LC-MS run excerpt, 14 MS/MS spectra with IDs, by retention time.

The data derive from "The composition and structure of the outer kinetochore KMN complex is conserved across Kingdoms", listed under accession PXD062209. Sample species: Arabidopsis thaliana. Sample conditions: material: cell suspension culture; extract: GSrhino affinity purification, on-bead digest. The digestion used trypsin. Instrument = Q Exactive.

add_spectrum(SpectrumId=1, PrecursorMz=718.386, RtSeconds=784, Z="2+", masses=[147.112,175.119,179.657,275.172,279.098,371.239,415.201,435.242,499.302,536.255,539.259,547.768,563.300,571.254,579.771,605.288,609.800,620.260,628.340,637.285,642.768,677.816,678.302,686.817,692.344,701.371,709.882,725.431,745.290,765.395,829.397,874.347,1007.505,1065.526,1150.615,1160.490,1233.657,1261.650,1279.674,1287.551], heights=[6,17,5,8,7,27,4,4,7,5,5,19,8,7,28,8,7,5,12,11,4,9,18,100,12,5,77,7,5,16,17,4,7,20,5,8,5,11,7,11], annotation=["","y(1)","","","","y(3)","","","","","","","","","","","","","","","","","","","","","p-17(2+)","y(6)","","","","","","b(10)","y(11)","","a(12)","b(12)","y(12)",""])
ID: REAPAGEKPEPVR
Probability: 0.90
Mods: none | Chemical formula: C61H102N20O20 | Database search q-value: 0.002

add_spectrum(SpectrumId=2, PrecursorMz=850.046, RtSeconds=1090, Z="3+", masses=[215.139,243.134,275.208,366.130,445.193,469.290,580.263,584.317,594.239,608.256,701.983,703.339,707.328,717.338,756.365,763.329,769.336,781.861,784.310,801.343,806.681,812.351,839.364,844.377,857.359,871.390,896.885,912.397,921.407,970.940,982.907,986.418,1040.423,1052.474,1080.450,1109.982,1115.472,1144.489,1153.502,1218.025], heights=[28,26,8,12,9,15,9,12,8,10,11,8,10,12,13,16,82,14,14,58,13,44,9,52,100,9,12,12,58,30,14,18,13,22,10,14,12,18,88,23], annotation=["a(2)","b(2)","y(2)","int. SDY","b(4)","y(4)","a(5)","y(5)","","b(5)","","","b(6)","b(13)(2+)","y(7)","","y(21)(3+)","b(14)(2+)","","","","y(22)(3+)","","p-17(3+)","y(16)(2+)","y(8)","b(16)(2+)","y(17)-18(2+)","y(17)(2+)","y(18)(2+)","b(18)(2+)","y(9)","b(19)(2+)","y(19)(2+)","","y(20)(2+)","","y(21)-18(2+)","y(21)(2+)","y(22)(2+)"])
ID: IESDYVKPSYGGHEDDGDDGHKK
Probability: 0.99
Mods: none | Chemical formula: C108H158N30O42 | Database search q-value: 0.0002

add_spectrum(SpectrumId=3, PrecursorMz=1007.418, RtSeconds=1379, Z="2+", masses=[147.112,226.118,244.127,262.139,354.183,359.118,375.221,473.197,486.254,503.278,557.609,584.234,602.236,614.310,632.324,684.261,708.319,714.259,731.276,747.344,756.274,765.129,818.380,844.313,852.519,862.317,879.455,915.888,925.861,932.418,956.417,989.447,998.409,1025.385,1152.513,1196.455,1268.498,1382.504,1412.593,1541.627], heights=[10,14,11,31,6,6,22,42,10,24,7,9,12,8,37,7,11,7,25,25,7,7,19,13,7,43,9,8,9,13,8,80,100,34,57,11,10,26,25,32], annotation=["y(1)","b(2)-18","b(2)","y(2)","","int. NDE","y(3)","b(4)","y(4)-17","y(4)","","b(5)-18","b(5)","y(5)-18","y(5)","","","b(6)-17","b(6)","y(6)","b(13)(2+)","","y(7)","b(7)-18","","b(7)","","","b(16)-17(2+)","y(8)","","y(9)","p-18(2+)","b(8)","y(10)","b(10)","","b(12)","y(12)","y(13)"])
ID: KDNDEEMYGNADEQLDK
Probability: 0.99
Mods: none | Chemical formula: C81H124N22O36S | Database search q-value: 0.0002

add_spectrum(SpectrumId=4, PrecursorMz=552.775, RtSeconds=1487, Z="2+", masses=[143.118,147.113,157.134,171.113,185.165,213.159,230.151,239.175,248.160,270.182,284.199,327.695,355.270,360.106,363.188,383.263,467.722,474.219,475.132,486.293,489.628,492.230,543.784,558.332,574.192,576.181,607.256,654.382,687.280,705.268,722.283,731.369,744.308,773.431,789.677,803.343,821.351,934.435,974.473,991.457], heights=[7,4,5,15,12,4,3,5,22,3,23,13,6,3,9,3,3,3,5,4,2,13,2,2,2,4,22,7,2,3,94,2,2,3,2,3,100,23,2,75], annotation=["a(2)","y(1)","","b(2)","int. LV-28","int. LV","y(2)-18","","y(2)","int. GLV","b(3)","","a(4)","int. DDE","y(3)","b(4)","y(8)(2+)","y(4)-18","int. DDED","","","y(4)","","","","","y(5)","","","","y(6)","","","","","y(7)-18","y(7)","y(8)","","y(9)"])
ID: LGLVDDEDTK
Probability: 0.99
Mods: none | Chemical formula: C46H77N11O20 | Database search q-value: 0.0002

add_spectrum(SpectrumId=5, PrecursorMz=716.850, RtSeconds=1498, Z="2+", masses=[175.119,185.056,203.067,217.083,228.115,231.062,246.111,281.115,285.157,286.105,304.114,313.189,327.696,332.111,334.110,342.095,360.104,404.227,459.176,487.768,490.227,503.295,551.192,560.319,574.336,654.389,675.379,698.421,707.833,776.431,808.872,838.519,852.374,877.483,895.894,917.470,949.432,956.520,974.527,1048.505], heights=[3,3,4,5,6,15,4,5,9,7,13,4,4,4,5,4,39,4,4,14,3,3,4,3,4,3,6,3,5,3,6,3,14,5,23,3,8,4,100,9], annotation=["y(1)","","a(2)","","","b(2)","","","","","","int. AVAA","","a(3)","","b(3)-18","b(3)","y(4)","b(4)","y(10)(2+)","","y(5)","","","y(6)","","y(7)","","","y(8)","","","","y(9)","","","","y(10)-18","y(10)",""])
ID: DDEVPTTTAVAASR
Probability: 0.99
Mods: none | Chemical formula: C58H97N17O25 | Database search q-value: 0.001

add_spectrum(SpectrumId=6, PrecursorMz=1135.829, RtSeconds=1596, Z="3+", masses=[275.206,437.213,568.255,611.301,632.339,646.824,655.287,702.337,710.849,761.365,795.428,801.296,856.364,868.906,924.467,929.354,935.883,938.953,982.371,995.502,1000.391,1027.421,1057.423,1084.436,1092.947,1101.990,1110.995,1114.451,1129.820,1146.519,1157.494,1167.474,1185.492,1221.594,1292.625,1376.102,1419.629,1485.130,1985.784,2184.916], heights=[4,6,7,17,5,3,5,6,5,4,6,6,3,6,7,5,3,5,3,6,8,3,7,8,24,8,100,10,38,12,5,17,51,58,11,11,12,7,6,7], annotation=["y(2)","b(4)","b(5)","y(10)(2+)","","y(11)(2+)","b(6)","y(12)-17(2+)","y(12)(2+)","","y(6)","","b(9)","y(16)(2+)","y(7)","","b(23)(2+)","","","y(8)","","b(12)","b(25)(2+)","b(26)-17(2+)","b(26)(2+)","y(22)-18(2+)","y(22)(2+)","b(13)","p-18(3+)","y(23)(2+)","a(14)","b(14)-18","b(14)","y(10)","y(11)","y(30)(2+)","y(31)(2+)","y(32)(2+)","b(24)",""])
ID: IGEHMSGGSGGGSAPGGGSEGGSDQAPEAEYEEVKK
Probability: 0.90
Mods: none | Chemical formula: C138H213N41O58S | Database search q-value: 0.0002

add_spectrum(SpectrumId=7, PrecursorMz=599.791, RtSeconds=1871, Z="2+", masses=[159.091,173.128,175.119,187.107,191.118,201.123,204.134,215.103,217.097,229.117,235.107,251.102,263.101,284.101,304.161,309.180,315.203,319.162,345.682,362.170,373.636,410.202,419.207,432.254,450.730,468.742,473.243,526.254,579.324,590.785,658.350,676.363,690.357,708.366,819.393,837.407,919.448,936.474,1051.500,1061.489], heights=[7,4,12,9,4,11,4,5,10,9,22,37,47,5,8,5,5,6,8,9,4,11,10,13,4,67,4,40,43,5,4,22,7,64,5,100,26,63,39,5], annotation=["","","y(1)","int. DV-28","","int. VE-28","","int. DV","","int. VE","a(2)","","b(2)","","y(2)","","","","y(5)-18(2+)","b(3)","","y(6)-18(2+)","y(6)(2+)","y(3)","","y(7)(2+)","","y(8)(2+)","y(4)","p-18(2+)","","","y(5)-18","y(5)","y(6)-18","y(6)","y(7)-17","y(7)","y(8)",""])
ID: FDVEEFKER
Probability: 0.99
Mods: none | Chemical formula: C54H79N13O18 | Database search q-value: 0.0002

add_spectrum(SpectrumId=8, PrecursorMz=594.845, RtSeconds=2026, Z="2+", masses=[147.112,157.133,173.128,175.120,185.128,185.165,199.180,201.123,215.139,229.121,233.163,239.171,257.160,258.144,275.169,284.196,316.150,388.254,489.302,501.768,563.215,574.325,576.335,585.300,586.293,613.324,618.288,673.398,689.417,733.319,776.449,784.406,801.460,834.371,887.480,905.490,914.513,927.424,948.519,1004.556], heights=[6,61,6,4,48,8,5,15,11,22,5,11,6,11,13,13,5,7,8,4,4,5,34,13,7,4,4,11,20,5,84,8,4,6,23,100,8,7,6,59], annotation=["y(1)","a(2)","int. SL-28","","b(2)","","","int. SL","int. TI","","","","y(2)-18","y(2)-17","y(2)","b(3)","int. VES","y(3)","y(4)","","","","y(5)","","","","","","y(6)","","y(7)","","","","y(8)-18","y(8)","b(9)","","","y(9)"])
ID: ALVESLSTIQK
Probability: 0.99
Mods: none | Chemical formula: C52H93N13O18 | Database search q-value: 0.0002

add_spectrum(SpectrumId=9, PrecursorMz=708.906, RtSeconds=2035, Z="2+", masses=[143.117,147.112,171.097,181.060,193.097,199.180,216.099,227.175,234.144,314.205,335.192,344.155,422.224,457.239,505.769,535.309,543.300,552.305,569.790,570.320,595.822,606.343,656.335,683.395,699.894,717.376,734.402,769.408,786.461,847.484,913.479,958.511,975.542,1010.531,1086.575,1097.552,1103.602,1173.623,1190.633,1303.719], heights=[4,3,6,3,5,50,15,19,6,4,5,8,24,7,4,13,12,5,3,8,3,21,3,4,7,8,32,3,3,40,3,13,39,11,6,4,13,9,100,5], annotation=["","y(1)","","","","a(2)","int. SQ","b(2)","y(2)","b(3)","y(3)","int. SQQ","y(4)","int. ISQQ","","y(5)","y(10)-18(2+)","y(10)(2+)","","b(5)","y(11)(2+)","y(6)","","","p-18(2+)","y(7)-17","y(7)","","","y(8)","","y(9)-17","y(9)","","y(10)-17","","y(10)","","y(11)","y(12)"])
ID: IISQQLQALSTSK
Probability: 0.99
Mods: none | Chemical formula: C61H109N17O21 | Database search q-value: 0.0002

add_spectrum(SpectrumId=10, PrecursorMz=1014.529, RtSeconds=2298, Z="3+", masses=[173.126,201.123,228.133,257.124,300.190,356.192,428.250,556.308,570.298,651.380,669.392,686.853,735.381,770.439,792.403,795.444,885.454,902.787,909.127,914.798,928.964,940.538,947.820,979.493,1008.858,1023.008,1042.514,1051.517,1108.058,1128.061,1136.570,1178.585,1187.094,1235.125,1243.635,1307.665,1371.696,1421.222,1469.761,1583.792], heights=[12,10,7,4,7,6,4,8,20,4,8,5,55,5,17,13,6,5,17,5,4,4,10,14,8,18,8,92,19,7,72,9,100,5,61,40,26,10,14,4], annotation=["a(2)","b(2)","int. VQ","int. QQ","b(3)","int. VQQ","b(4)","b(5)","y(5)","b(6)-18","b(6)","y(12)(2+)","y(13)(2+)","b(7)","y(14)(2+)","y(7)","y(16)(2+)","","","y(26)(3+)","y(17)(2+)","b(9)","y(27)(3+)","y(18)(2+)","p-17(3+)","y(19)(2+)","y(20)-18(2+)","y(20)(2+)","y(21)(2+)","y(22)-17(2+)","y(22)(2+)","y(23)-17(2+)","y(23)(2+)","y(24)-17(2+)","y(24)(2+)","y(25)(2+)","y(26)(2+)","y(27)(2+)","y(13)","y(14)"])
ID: SIVQQLTGLGSTSSVNPPQTNHPKPPNSR
Probability: 0.99
Mods: none | Chemical formula: C129H213N41O44 | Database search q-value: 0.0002

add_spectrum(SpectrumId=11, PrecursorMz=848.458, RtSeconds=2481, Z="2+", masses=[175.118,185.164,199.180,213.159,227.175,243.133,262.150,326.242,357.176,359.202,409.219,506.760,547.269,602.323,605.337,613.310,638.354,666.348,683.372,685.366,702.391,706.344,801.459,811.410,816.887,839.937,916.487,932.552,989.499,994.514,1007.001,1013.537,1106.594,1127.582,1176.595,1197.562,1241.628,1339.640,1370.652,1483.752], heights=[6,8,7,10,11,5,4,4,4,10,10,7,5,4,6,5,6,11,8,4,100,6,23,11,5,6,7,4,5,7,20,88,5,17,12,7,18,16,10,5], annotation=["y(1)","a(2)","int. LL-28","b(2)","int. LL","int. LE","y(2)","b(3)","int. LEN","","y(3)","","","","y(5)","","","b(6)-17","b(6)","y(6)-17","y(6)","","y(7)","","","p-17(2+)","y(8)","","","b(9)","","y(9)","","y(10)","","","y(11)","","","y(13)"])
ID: VLLENNPDVPPVFSR
Probability: 0.99
Mods: none | Chemical formula: C77H122N20O23 | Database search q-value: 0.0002

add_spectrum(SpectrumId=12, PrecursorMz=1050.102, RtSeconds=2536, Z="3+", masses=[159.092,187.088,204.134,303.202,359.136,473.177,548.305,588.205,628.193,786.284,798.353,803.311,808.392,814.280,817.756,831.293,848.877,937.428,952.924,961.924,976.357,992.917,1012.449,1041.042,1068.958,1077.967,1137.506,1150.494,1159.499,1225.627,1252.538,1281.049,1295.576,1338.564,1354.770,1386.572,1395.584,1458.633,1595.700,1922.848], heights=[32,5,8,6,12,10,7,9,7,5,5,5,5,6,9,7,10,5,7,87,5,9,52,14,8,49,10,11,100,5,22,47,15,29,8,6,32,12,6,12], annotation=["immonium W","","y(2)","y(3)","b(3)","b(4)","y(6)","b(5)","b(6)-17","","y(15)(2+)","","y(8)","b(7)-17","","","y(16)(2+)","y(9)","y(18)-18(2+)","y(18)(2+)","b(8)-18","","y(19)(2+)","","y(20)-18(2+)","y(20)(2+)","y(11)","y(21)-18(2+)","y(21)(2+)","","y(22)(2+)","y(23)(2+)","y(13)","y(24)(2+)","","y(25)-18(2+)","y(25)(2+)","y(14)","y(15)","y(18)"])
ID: DGWNDGWYMTPETHYSAAEEMESSAVGK
Probability: 0.99
Mods: none | Chemical formula: C136H190N34O49S2 | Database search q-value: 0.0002

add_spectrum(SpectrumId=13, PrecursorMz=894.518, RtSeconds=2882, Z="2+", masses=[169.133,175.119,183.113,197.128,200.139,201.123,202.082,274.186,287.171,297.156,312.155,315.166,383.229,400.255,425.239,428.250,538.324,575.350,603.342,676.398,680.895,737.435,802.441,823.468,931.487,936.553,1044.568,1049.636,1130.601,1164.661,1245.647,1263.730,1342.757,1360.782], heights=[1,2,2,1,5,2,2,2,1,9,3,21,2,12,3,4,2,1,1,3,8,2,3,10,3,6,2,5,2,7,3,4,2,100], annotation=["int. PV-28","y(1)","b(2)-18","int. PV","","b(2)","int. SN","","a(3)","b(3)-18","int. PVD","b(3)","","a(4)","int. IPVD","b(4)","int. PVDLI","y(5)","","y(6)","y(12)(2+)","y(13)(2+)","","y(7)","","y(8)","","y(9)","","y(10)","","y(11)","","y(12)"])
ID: ISNIPVDLIFTSSLIR
Probability: 0.99
Mods: none | Chemical formula: C82H138N20O24 | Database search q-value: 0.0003 | Source protein: 2,3-bisphosphoglycerate-dependent phosphoglycerate mutase 2 (gpmA2, F4I8M8) | Residues: 120-135

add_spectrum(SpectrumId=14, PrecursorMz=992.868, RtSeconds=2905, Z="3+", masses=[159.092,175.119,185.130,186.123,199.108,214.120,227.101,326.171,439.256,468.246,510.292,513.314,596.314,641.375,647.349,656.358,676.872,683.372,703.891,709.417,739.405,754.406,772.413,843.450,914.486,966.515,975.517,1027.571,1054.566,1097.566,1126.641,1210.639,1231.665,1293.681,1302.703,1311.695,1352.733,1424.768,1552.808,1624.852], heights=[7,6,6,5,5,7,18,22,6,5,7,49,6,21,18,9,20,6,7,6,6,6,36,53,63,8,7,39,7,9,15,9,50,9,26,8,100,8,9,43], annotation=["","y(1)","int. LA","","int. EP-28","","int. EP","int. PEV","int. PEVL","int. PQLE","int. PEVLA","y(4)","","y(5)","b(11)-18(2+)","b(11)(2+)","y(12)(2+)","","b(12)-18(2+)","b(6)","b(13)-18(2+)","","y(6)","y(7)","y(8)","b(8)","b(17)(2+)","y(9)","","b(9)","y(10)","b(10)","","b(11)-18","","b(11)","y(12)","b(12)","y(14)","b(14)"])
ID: ELKPQLEQMLTLAEPEVLAAMQPLQR
Probability: 0.99
Mods: none | Chemical formula: C131H222N34O40S2 | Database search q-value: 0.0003 | Source protein: Nuclear nucleic acid-binding protein C1D (At5g25080, A0A178UE81) | Residues: 33-58